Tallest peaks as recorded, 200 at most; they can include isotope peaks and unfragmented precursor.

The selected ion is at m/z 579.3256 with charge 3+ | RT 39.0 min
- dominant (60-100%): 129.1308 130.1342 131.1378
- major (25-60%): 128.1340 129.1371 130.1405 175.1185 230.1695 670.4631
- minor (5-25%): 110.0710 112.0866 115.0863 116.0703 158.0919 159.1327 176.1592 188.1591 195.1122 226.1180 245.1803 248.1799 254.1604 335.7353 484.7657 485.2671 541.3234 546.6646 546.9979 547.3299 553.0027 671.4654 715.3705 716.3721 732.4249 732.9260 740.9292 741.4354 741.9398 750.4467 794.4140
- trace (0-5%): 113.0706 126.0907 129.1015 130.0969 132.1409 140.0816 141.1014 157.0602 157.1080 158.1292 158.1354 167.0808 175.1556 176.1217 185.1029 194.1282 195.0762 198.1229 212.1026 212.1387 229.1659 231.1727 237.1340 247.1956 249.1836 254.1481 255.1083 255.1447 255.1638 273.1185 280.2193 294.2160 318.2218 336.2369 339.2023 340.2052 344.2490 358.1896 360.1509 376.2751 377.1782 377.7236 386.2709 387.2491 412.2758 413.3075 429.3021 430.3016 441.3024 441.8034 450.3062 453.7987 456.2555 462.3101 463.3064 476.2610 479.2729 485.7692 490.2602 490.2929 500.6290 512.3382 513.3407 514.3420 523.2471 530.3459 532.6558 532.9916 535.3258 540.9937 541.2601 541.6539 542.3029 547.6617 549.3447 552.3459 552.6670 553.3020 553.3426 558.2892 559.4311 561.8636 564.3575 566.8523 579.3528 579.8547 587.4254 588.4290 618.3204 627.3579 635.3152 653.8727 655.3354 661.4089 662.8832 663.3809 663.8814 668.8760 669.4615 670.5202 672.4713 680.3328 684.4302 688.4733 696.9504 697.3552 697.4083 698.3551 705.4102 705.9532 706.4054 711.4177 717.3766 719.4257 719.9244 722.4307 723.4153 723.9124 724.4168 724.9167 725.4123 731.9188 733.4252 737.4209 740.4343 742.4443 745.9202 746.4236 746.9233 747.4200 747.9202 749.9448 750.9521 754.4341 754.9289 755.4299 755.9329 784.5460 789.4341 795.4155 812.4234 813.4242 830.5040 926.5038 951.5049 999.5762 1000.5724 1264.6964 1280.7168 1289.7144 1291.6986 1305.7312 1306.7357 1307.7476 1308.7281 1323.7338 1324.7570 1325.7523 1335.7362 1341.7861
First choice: [TMT6plex]-K[TMT6plex]T[Phospho]PRPQLSDR (confidence 0.99)
Modified residues: a TMT 6/10/11-plex tag on the N-terminus, a TMT 6/10/11-plex tag on K1 and phosphorylation on T2 | Precursor mass error: +0.1 ppm | Explained intensity: 61% | Protein: Atypical kinase COQ8B, mitochondrial (COQ8B, Q96D53) | Position in protein: 69-78 | Organism: Homo sapiens | Order not shown by the fragments: P3-R4
Peaks accounted for:
- 112.0866: imm R-NH3
- 128.1340: tag reporter
- 129.1308: tag reporter
- 129.1371: tag reporter
- 130.1342: tag reporter
- 130.1405: tag reporter
- 131.1378: tag reporter
- 132.1409: tag reporter isotope
- 157.1080: y1-H2O
- 158.0919: y1-NH3
- 175.1185: y1
- 176.1217: y1 isotope
- 230.1695: whole tag
- 231.1727: whole tag isotope
- 273.1185: y2-NH3
- 294.2160: b1 2+
- 335.7353: b2-H3PO4 2+
- 336.2369: b2-H3PO4 2+ isotope
- 339.2023: internal PQL
- 340.2052: internal PQL isotope
- 358.1896: y6 2+
- 360.1509: y3-NH3
- 377.1782: y3
- 462.3101: b4-H3PO4 2+
- 479.2729: internal PRPQ
- 484.7657: y8 2+
- 485.2671: y8 2+ isotope
- 485.7692: y8 2+ 2nd isotope
- 490.2602: y4
- 541.2601: internal PQLSD
- 546.6646: precursor-H3PO4 3+
- 559.4311: a1
- 587.4254: b1
- 588.4290: b1 isotope
- 618.3204: y5
- 670.4631: b2-H3PO4
- 671.4654: b2-H3PO4 isotope
- 672.4713: b2-H3PO4 2nd isotope
- 697.3552: y6-H2O
- 698.3551: y6-H2O isotope
- 715.3705: y6
- 716.3721: y6 isotope
- 717.3766: y6 2nd isotope
- 723.9124: b8 2+
- 724.4168: b8 2+ isotope
- 724.9167: b8 2+ 2nd isotope
- 725.4123: b8 2+ 3rd isotope
- 951.5049: y8-NH3
- 1341.7861: b7-H2O

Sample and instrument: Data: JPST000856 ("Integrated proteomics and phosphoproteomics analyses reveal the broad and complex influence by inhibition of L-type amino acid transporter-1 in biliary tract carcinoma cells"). Species: Homo sapiens. Conditions of this sample: strain: KKU-100; material: biliary tract cancer cells; extract: IMAC phosphopeptide enrichment. Proteolytic enzyme: trypsin. Note that the instrument was Q Exactive.